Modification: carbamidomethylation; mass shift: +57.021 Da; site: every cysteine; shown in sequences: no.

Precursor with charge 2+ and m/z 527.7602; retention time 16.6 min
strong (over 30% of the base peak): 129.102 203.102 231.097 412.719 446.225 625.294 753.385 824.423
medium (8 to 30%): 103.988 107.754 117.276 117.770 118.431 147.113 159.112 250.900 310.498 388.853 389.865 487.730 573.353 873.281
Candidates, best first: {"TEAKPDHQ[Deamidated]K": 0.99}
Mods: deamidation on Q8; Calculated mass: 1053.5091 Da; Intensity explained: 66%; Bonds covered: 4 of 8; Residues the ladder does not order: T1-E2, P5-Q8
What each peak is:
- 129.102: y1-18
- 147.113: y1
- 203.102: a2
- 231.097: b2
- 412.719: y7^2
- 625.294: y5
- 753.385: y6
- 824.423: y7

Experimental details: The sample comes from Homo sapiens. The data were collected using HCD fragmentation.